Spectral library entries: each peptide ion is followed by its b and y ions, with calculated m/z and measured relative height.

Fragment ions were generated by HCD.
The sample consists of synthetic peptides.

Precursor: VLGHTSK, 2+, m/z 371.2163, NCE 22
147.11=2 <y1+>,213.16=21 <b2+>,234.14=1 <y2+>,265.14=5 <y5++>,270.18=1 <b3+>,321.68=20 <y6++>,335.19=4 <y3+>,472.25=3 <y4+>,
529.27=100 <y5+>,595.32=1 <b6+>,642.36=37 <y6+>

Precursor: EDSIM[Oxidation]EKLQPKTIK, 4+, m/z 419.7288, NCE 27
147.11=9 <y1+>,245.08=1 <b2+>,260.20=3 <y2+>,293.70=7 <y5++>,319.21=2 <y8+++>,361.24=4 <y3+>,362.23=3 <y9+++>,411.24=100 <y10+++>,
414.27=5 <y7++>,448.94=43 <y11+++>,477.95=70 <y12+++>,516.29=20 <y13+++>,542.84=15 <y9++>,586.39=21 <y5+>,616.36=75 <y10++>,672.90=6 <y11++>,
714.45=2 <y6+>,827.53=3 <y7+>

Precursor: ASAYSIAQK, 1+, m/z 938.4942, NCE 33
147.11=15 <y1+>,159.08=3 <b2+>,230.11=12 <b3+>,275.17=26 <y2+>,346.21=100 <y3+>,393.18=19 <b4+>,459.29=34 <y4+>,480.21=35 <b5+>,
546.32=45 <y5+>,593.29=17 <b6+>,664.33=11 <b7+>,709.39=19 <y6+>,780.43=14 <y7+>,792.39=4 <b8+>,867.46=5 <y8+>

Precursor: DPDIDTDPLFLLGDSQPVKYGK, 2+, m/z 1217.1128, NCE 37
147.11=3 <y1+>,204.13=9 <y2+>,213.09=39 <b2+>,328.11=100 <b3+>,367.20=21 <y3+>,441.20=26 <b4+>,495.29=19 <y4+>,556.22=11 <b5+>,
594.36=3 <y5+>,657.27=13 <b6+>,691.41=37 <y6+>,772.30=6 <b7+>,906.50=10 <y8+>,982.44=1 <b9+>,1021.53=2 <y9+>,1078.55=8 <y10+>,
1129.50=2 <b10+>,1191.64=6 <y11+>,1304.72=5 <y12+>,1451.79=3 <y13+>,1661.93=5 <y15+>

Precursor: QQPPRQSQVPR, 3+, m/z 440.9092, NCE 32
175.12=2 <y1+>,257.12=2 <b2+>,272.17=4 <y2+>,371.24=2 <y3+>,435.75=4 <y7++>,484.28=22 <y8++>,499.30=1 <y4+>,532.80=100 <y9++>,
586.33=2 <y5+>,596.83=2 <y10++>,714.39=2 <y6+>

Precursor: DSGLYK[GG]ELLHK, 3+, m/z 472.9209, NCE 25
147.11=4 <y1+>,203.07=18 <b2+>,255.67=1 <y4++>,260.09=3 <b3+>,284.17=6 <y2+>,373.17=3 <b4+>,397.26=5 <y3+>,441.26=7 <y6++>,
510.34=4 <y4+>,522.80=40 <y7++>,579.34=19 <y8++>,607.85=100 <y9++>,639.38=6 <y5+>,651.36=16 <y10++>,881.52=2 <y6+>,1044.58=1 <y7+>

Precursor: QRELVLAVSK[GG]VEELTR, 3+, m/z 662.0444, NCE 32
175.12=11 <y1+>,276.17=11 <y2+>,285.17=2 <b2+>,313.68=4 <b5++>,370.23=13 <b6++>,389.25=14 <y3+>,405.75=15 <b7++>,414.21=2 <b3+>,
494.77=13 <y7++>,518.29=25 <y4+>,527.29=12 <b4+>,538.29=26 <y8++>,587.82=7 <y9++>,619.86=4 <b10++>,623.34=3 <y10++>,626.36=44 <b5+>,
647.34=85 <y5+>,679.89=2 <y11++>,739.45=43 <b6+>,746.40=100 <y6+>,810.48=92 <b7+>,909.55=49 <b8+>,988.54=29 <y7+>,996.58=18 <b9+>,
1075.57=78 <y8+>,1174.64=16 <y9+>,1245.68=10 <y10+>,1358.76=2 <y11+>

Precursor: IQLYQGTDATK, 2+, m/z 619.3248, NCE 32
147.11=5 <y1+>,242.15=100 <b2+>,248.16=5 <y2+>,319.20=9 <y3+>,355.23=20 <b3+>,434.22=6 <y4+>,442.21=2 <y8++>,518.30=1 <b4+>,
535.27=4 <y5+>,562.78=2 <y10++>,592.29=35 <y6+>,720.35=19 <y7+>,883.42=53 <y8+>,996.50=85 <y9+>,1124.56=4 <y10+>

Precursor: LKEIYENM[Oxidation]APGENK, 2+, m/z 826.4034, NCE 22
242.19=43 <b2+>,261.16=28 <y2+>,371.23=26 <b3+>,447.22=4 <y4+>,484.31=34 <b4+>,544.27=100 <y5+>,615.31=24 <y6+>,647.38=21 <b5+>,
705.81=4 <y12++>,753.35=7 <b13++>,762.35=12 <y7+>,769.86=12 <y13++>,776.42=23 <b6+>,876.39=33 <y8+>,1005.43=32 <y9+>,1037.50=18 <b8+>,
1108.53=73 <b9+>,1168.49=52 <y10+>,1281.58=28 <y11+>,1391.65=18 <b12+>,1410.62=33 <y12+>

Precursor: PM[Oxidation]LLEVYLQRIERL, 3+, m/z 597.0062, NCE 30
132.10=4 <y1+>,245.10=38 <b2+>,288.20=2 <y2+>,358.18=13 <b3+>,471.26=4 <b4+>,545.82=6 <y8++>,595.36=15 <y9++>,600.31=4 <b5+>,
659.88=37 <y10++>,716.42=58 <y11++>,772.96=100 <y12++>,814.49=29 <y6+>,846.48=29 <y13++>

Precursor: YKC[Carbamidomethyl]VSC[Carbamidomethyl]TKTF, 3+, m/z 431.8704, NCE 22
166.09=49 <y1+>,248.64=4 <y4++>,267.13=10 <y2+>,276.14=4 <b4++>,292.17=10 <b2+>,319.65=33 <b5++>,328.66=23 <y5++>,372.17=23 <y6++>,
395.23=14 <y3+>,399.67=5 <b6++>,452.20=12 <b3+>,496.28=60 <y4+>,501.72=13 <y8++>,514.24=3 <b8++>,551.26=22 <b4+>,564.76=38 <b9++>,
565.77=100 <y9++>,638.30=19 <b5+>,656.31=87 <y5+>,743.34=36 <y6+>,798.33=4 <b6+>

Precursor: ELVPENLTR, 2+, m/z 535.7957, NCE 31
175.12=2 <y1+>,243.13=36 <b2+>,276.17=1 <y2+>,342.20=3 <b3+>,365.20=46 <y6++>,414.73=3 <y7++>,503.29=9 <y4+>,632.34=7 <y5+>,
729.39=100 <y6+>,828.46=11 <y7+>

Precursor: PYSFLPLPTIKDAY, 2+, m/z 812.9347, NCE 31
182.08=4 <y1+>,261.12=37 <b2+>,348.16=44 <b3+>,404.22=3 <y7++>,495.22=42 <b4+>,496.24=34 <y4+>,608.31=33 <b5+>,609.32=17 <y5+>,
686.88=5 <b12++>,705.36=11 <b6+>,722.40=4 <b13++>,807.42=65 <y7+>,818.44=7 <b7+>,920.51=7 <y8+>,1016.55=3 <b9+>,1017.56=100 <y9+>,
1129.63=3 <b10+>,1130.65=17 <y10+>,1277.71=7 <y11+>,1364.75=20 <y12+>,1527.81=4 <y13+>